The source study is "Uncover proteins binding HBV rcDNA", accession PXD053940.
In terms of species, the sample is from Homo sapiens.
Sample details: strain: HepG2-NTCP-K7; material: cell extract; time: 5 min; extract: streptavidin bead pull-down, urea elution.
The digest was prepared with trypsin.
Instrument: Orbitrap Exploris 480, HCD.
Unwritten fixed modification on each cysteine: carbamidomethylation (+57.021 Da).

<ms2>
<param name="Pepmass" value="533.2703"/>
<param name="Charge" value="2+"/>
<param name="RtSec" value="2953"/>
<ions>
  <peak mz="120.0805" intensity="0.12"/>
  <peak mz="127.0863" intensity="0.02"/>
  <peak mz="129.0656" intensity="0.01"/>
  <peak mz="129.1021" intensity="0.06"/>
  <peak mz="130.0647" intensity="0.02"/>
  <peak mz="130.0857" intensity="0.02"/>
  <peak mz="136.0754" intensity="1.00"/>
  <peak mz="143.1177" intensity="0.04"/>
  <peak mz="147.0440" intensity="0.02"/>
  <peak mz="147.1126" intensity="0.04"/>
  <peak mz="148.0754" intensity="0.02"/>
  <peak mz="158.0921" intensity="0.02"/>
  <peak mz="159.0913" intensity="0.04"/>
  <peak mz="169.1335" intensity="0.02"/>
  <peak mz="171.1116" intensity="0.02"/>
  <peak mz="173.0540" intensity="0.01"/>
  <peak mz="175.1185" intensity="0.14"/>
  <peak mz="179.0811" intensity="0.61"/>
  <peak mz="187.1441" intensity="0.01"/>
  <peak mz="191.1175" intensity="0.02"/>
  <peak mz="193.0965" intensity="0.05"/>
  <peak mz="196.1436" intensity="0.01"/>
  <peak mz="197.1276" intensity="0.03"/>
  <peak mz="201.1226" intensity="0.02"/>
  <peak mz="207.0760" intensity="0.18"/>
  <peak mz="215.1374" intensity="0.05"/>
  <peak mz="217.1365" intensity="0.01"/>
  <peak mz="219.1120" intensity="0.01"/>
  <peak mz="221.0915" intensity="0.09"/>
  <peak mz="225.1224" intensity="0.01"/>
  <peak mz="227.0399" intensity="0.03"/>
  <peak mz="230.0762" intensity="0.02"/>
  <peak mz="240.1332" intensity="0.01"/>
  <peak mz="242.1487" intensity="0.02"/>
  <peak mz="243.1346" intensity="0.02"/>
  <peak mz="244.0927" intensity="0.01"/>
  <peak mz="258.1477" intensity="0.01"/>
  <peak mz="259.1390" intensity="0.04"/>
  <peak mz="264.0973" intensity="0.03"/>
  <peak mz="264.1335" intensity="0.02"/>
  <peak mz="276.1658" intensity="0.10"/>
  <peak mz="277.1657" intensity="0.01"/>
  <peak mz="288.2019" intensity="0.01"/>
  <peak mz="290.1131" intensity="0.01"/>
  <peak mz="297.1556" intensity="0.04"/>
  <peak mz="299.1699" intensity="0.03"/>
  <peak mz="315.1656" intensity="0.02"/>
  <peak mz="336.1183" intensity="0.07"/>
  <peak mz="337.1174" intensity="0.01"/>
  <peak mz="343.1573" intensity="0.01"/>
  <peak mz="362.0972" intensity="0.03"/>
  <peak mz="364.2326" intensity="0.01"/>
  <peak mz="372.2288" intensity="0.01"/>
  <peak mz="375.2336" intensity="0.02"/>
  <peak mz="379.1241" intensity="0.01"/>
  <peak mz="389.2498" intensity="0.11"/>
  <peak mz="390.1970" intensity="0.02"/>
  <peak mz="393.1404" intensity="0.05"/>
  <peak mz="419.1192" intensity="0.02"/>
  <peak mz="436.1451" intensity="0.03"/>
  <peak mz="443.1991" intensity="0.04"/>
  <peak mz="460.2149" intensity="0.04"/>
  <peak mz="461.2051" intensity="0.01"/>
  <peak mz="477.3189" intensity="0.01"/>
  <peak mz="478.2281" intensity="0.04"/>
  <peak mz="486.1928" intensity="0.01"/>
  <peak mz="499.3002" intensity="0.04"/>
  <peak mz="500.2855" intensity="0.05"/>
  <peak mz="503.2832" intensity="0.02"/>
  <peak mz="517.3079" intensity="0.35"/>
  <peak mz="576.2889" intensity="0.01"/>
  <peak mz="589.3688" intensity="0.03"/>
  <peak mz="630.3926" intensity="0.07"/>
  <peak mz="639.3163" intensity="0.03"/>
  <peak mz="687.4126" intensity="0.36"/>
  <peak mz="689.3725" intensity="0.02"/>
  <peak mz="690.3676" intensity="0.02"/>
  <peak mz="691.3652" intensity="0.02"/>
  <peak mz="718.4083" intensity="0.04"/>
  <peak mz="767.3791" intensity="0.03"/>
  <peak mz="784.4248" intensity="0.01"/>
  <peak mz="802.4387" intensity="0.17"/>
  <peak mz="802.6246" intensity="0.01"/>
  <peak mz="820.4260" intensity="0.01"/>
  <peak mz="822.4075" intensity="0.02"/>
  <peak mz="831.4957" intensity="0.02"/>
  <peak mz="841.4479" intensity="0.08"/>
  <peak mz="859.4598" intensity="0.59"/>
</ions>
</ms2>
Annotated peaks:
  136.0754 immonium Y
  143.1177 int GI-CO
  158.0921 y1-NH3
  171.1116 int GI
  173.0540 int GD
  175.1185 y1
  179.0811 a1
  187.1441 int LT-CO
  197.1276 int LT-H2O
  207.0760 b1
  215.1374 int LT
  230.0762 int GDG
  242.1487 int IQ
  259.1390 y2-NH3
  264.0973 b2
  276.1658 y2
  299.1699 int GIQ
  343.1573 int GDGI
  379.1241 b3
  389.2498 y3
  436.1451 b4
  499.3002 y4-H2O
  500.2855 y4-NH3
  517.3079 y4
  630.3926 y5
  687.4126 y6
  784.4248 y7-H2O
  802.4387 y7
  841.4479 y8-H2O
  859.4598 y8
Rank 1: [+43.0058]-YGDGIQLTR
Confidence: highly likely, 85%
PTMs: carbamylation on the N-terminus
Chemical formula: C45H72N14O16
Calculated mass: 1064.5251 Da
Error: +0.9 ppm
Explained intensity: 74%
Bond coverage: 8 of 8
Neutral mass: 1064.526 Da
Residues the ladder does not order: none